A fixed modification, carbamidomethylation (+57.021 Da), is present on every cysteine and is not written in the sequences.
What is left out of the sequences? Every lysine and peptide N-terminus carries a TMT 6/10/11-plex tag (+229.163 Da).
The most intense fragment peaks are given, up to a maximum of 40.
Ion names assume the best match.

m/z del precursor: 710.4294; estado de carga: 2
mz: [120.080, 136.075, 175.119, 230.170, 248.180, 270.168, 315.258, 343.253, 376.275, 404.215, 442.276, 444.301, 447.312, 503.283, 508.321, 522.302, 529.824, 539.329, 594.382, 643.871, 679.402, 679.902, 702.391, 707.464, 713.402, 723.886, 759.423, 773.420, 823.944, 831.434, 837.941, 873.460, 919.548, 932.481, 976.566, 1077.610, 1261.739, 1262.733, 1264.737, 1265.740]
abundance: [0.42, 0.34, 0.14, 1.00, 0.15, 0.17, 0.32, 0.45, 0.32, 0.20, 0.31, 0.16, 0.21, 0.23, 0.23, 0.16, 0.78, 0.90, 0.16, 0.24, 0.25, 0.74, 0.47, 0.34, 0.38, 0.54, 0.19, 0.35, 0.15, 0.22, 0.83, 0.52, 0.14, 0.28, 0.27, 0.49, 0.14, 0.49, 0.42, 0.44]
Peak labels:
m/z 376.275: y1 +K
m/z 447.312: y2 +A
m/z 594.382: y3 +F
m/z 707.464: y4 +L
m/z 919.548: y6 +PD
m/z 976.566: y7 +G
m/z 1077.610: y8 +T
m/z 343.253: b1 +I
m/z 444.301: b2 +T
m/z 713.402: b5 +GPD
m/z 315.258: a1
m/z 120.080: immonium F
m/z 230.170: intact tag
Peptide: ITGPDLFAK
Estimated probability: 0.99
PTMs: only the fixed ones
Formula: C61[13C]8H112N12[15N]2O17
Calculated mass: 1418.8539 Da
Bonds covered: 7 of 8
Taxon: Chaetomium thermophilum
Observed mass: 1418.844 Da

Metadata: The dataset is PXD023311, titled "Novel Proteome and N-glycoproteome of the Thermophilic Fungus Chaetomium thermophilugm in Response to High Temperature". Taxon: Thermochaetoides thermophila. The sample: strain: CGMCC 3.17990; material: mycelium; medium: CCM medium; time: 3 days growth; temperature: 30, 50 and 55 °C mixed in one TMT set; fraction: 16. Enzyme used for proteolysis: trypsin. MS2 spectra: HCD, acquired on Q Exactive Plus.